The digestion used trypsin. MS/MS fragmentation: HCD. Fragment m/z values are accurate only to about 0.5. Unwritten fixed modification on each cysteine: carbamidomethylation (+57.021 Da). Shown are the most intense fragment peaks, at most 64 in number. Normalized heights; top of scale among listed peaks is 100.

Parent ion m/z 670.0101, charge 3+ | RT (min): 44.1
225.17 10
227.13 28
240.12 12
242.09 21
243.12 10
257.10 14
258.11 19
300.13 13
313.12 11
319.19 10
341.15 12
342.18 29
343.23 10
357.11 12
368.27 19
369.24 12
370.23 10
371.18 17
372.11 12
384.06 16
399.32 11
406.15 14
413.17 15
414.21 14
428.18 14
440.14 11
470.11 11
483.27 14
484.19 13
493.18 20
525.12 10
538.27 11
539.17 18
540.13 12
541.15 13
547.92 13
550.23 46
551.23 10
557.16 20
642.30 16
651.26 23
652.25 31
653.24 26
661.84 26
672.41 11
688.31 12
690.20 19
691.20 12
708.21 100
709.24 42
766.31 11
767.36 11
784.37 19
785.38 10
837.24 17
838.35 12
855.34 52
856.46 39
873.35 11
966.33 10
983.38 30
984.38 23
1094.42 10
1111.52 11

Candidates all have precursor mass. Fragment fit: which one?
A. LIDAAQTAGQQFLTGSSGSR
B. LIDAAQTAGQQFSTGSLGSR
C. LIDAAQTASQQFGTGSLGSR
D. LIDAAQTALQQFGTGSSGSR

D fits best.

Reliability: secure
Peak assignments: 319.19 is y3 +GSR, 406.15 is y4 +S, 493.18 is y5 +S, 550.23 is y6 +G, 651.26 is y7 +T, 708.21 is y8 +G, 855.34 is y9 +F, 428.18 is y9 2+, 983.38 is y10 +Q, 1111.52 is y11 +Q, 227.13 is b2 +LI, 342.18 is b3 +D, 413.17 is b4 +A, 784.37 is b8, 551.23 is y6 M+1, 709.24 is y8 M+1, 785.38 is b8 M+1, 984.38 is y10 M+1